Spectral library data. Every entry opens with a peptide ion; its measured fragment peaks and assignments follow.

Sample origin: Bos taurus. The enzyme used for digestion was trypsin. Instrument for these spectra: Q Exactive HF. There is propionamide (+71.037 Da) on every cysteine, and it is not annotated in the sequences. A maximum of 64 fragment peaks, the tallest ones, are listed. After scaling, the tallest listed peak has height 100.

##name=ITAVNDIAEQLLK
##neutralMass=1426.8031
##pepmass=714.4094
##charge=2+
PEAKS
1213.67 | 34% = y11; 1142.64 | 32% = y10; 1045.57 | 13%; 1043.57 | 74% = y9
929.53 | 29% = y8; 814.50 | 16% = y7; 749.37 | 13%; 701.42 | 40% = y6
692.33 | 10%; 630.38 | 21% = y5; 569.30 | 11%; 501.34 | 17% = y4
456.26 | 10% = y8-H2O^2; 434.67 | 9%; 385.25 | 11% = b4; 373.28 | 11% = y3
357.25 | 22% = a4; 329.14 | 21% = int VND; 286.17 | 27% = b3; 268.17 | 100% = b3-H2O
260.20 | 13% = y2; 221.75 | 12%; 215.14 | 41% = b2; 212.96 | 26%
211.14 | 10%; 197.13 | 87% = b2-H2O; 187.14 | 48% = a2; 183.11 | 12%
175.12 | 12%; 173.09 | 24% = int TA; 171.11 | 18% = int AV; 165.80 | 9%
147.11 | 30% = y1; 145.10 | 16% = int TA-CO; 143.12 | 38% = int AV-CO; 142.12 | 17%
136.08 | 31%; 130.09 | 9% = y1-NH3; 129.10 | 23% = y1-H2O; 120.08 | 35%
Conf.: 0.99

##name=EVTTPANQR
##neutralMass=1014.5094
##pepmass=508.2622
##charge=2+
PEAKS
788.40 | 8%; 787.41 | 31% = y7; 686.36 | 13% = y6; 585.31 | 100% = y5
585.21 | 7%; 568.28 | 5% = y5-NH3; 529.55 | 5%; 499.25 | 5%
490.23 | 6%; 417.22 | 6% = y3; 395.19 | 13%; 376.19 | 14%
367.20 | 7%; 365.18 | 8%; 312.16 | 13% = b3-H2O; 303.56 | 6%
294.14 | 7%; 293.16 | 40% = y5^2; 243.15 | 12%; 229.12 | 16% = b2
212.97 | 22%; 211.11 | 12% = b2-H2O; 203.10 | 8% = int TT; 201.12 | 58% = a2
185.09 | 17% = int TT-H2O; 183.11 | 18%; 175.12 | 8% = y1; 175.11 | 10% = int TT-CO
171.11 | 6%; 157.10 | 9%; 147.11 | 8%; 143.12 | 9%
137.47 | 4%; 136.08 | 9%; 129.10 | 13%; 102.06 | 8% = a1
89.41 | 4%; 86.10 | 13%; 85.74 | 4%; 84.04 | 4% = imm E-H2O
74.06 | 19% = imm T; 72.08 | 8% = imm V; 71.13 | 4%
Conf.: 0.99

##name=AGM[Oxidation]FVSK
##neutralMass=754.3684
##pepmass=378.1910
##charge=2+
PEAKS
685.36 | 7%; 684.34 | 10% = y6; 657.34 | 10%; 628.33 | 5%
620.34 | 6% = y6-CH4SO; 572.31 | 6%; 480.28 | 12% = y4; 474.26 | 10%
435.20 | 5%; 388.23 | 7%; 359.26 | 5%; 346.19 | 10% = precursor-CH4SO^2
329.18 | 7%; 322.18 | 7%; 314.67 | 9%; 310.68 | 5%
303.21 | 6%; 287.12 | 8%; 286.66 | 9%; 286.16 | 26%
282.16 | 8%; 280.14 | 12%; 274.19 | 7%; 263.15 | 5%
258.15 | 10%; 251.15 | 8%; 248.03 | 10%; 246.18 | 6%
244.17 | 5%; 240.13 | 8%; 234.14 | 19% = y2; 215.14 | 7%
212.97 | 22%; 203.12 | 8%; 201.12 | 5%; 200.14 | 6%
197.13 | 12%; 175.12 | 20%; 157.13 | 6%; 155.12 | 10%
155.08 | 10%; 147.11 | 43% = y1; 136.08 | 19%; 133.06 | 7%
130.09 | 21% = y1-NH3; 129.10 | 71% = y1-H2O; 129.07 | 32% = b2; 120.08 | 19% = imm F
115.09 | 7%; 110.07 | 29%; 104.05 | 13% = imm M; 102.06 | 12%
101.07 | 17% = a2; 88.04 | 13%; 86.10 | 100%; 84.08 | 55% = imm K-NH3
84.04 | 31%; 74.06 | 14%; 72.08 | 89% = imm V; 72.05 | 8%
70.07 | 71%; 60.06 | 8%; 60.04 | 14% = imm S; 56.05 | 22%
Conf.: 0.99